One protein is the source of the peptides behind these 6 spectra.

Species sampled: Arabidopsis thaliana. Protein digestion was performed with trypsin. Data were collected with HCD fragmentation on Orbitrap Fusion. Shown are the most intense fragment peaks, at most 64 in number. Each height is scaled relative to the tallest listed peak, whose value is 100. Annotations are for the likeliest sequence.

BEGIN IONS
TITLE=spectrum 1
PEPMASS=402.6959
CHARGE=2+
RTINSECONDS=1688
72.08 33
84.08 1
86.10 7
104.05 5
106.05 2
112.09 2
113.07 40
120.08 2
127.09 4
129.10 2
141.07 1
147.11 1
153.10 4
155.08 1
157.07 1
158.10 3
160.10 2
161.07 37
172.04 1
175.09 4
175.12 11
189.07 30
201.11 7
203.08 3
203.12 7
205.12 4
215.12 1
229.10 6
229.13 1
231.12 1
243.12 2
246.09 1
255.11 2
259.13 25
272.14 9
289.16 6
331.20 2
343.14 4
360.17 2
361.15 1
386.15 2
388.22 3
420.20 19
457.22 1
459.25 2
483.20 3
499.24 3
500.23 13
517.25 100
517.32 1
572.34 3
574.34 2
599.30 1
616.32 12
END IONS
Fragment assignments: {"immonium V": 72.08, "immonium M": 104.05, "immonium R-NH3": 112.09, "a2": 161.07, "y1": 175.12, "b2": 189.07, "int(PM-CO)": 201.11, "int(MV-CO)": 203.12, "int(PM)": 229.10, "int(MV)": 231.12, "int(MN)": 246.09, "y4++": 259.13, "y2-NH3": 272.14, "y2": 289.16, "int(PMN)": 343.14, "y3": 420.20, "y4-H2O": 499.24, "y4-NH3": 500.23, "y4": 517.25, "y5-NH3": 599.30, "y5": 616.32}
Sequence: GMVPMNR
Match probability: 0.99

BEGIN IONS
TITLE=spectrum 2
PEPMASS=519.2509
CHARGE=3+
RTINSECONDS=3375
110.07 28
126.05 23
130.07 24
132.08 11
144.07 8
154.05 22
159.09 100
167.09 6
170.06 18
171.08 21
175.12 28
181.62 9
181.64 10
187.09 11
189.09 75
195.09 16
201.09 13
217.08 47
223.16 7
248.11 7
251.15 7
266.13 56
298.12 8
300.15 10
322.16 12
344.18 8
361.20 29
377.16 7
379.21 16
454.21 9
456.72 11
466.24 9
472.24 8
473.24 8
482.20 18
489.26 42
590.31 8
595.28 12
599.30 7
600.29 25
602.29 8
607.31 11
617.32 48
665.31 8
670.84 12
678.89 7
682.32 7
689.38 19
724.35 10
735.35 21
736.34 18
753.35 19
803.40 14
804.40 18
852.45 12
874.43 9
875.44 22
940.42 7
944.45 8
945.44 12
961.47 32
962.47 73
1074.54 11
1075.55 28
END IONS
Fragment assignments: {"immonium H": 110.07, "immonium W": 159.09, "int(GH-CO)": 167.09, "y1": 175.12, "a2": 189.09, "int(GH)": 195.09, "int(EA)": 201.09, "b2": 217.08, "int(HI-CO)": 223.16, "int(HI)": 251.15, "int(AGH)": 266.13, "y2-NH3": 344.18, "y2": 361.20, "int(AGHI)": 379.21, "a5": 454.21, "b5": 482.20, "y3": 489.26, "b6": 595.28, "y4-NH3": 600.29, "y4": 617.32, "b7": 682.32, "b8": 753.35, "y5": 803.40, "y6": 874.43, "y7": 961.47, "y8": 1074.54}
Sequence: SEAGHISAWQQWR
Match probability: 0.99

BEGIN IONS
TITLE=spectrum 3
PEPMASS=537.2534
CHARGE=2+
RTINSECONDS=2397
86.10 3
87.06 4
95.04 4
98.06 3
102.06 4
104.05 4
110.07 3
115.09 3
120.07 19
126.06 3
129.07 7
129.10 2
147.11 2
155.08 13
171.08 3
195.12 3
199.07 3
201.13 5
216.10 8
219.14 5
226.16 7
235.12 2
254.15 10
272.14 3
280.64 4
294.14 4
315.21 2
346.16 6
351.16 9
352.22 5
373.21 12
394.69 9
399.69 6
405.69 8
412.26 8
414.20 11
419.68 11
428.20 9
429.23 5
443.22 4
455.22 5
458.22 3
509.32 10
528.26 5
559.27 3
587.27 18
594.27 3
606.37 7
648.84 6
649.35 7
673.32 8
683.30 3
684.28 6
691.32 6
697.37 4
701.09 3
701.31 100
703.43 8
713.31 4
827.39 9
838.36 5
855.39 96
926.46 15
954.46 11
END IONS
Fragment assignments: {"immonium N": 87.06, "y1-H2O": 102.06, "y1": 120.07, "int(PG)": 155.08, "y2-H2O": 201.13, "y2": 219.14, "int(PGV)": 254.15, "b2": 272.14, "b4++": 294.14, "b5++": 351.16, "y4": 373.21, "b6++": 399.69, "b7-NH3++": 419.68, "b7++": 428.20, "b3": 458.22, "prec-H2O++": 528.26, "a4": 559.27, "b4": 587.27, "a5": 673.32, "b5-H2O": 683.30, "b5-NH3": 684.28, "b5": 701.31, "a7": 827.39, "b7-NH3": 838.36, "b7": 855.39, "a8": 926.46, "b8": 954.46}
Sequence: RDWENPGVT
Match probability: 0.99

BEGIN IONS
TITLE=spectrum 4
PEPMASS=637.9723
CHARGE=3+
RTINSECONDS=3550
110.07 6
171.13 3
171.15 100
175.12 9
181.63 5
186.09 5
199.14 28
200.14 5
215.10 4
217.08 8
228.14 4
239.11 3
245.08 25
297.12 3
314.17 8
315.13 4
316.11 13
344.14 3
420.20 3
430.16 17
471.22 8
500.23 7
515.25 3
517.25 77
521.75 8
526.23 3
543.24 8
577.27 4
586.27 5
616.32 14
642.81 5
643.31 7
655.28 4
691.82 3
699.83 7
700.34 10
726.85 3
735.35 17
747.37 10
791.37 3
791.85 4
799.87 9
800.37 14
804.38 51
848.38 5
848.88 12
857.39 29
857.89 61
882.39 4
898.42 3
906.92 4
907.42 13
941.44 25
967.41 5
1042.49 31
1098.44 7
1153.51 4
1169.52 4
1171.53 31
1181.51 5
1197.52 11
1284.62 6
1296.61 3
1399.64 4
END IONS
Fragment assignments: {"immonium H": 110.07, "a2": 171.15, "y1": 175.12, "int(AN)": 186.09, "b2": 199.14, "int(VD)": 215.10, "int(DE-CO)": 217.08, "int(NI)": 228.14, "int(TH)": 239.11, "int(DE)": 245.08, "int(EAN-H2O)": 297.12, "b3": 314.17, "int(EAN)": 315.13, "int(DEA)": 316.11, "int(VDE)": 344.14, "y3": 420.20, "int(DEAN)": 430.16, "y8++": 471.22, "y4-NH3": 500.23, "y4": 517.25, "y9++": 521.75, "y10-H2O++": 577.27, "y10++": 586.27, "y5": 616.32, "y11++": 642.81, "y11++ 13C": 643.31, "y12++": 699.83, "y12++ 13C": 700.34, "y13++": 735.35, "y6": 747.37, "y14-NH3++": 791.37, "y14++": 799.87, "y14++ 13C": 800.37, "y7": 804.38, "y15-H2O++": 848.38, "y15-NH3++": 848.88, "y15++": 857.39, "y16-NH3++": 898.42, "y16++": 906.92, "y8": 941.44, "y9": 1042.49, "y10-H2O": 1153.51, "y10": 1171.53, "y11": 1284.62}
Sequence: VVDEANIETHGMVPMNR
Match probability: 0.99

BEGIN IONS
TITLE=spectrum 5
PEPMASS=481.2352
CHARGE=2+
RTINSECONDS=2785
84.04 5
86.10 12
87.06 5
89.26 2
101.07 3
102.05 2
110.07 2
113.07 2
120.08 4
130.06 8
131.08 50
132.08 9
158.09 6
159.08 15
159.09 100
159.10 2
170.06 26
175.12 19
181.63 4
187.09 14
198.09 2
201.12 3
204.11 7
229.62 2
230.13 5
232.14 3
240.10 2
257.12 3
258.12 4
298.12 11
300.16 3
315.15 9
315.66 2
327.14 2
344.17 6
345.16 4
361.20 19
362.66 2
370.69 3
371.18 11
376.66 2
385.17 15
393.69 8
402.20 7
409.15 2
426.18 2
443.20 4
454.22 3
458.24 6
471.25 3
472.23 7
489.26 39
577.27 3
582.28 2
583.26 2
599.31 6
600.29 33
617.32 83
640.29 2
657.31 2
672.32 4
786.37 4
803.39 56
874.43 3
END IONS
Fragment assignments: {"immonium Q-NH3": 84.04, "immonium Q": 101.07, "a2": 131.08, "y1-NH3": 158.09, "b2": 159.08, "immonium W": 159.09, "y1": 175.12, "int(AW-CO)": 230.13, "int(QQ)": 257.12, "int(AW)": 258.12, "int(WQ)": 315.15, "b3-H2O": 327.14, "y2-NH3": 344.17, "b3": 345.16, "y2": 361.20, "y5-NH3++": 393.69, "y5++": 402.20, "int(WQQ)": 443.20, "y3-H2O": 471.25, "prec-H2O++": 472.23, "y3": 489.26, "b5-H2O": 583.26, "y4-H2O": 599.31, "y4-NH3": 600.29, "y4": 617.32, "y5-NH3": 786.37, "y5": 803.39, "y6": 874.43}
Sequence: SAWQQWR
Match probability: 0.99

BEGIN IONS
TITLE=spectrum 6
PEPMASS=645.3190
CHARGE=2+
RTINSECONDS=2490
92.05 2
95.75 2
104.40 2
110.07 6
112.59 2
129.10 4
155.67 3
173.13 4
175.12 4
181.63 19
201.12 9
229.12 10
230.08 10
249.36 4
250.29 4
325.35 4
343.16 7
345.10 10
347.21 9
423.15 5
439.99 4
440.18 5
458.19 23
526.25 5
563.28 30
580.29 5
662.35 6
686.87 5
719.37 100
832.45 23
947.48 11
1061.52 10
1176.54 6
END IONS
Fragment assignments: {"y1": 175.12, "a2": 201.12, "b2": 229.12, "int(DN)": 230.08, "b3": 343.16, "int(DND)": 345.10, "y3": 347.21, "b4-H2O": 440.18, "b4": 458.19, "y5": 563.28, "y6": 662.35, "y7": 719.37, "y8": 832.45, "y9": 947.48, "y10": 1061.52, "y11": 1176.54}
Sequence: LDNDIGVSEATR
Match probability: 0.99

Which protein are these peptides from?
Beta-galactosidase (lacZ, P00722, Escherichia coli).

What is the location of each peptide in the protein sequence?
RDWENPGVT (15-23), VVDEANIETHGMVPMNR (410-426), GMVPMNR (420-426), SEAGHISAWQQWR (710-722), SAWQQWR (716-722), LDNDIGVSEATR (790-801).

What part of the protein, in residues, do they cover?
Coverage = 51/1024 residues = 5%.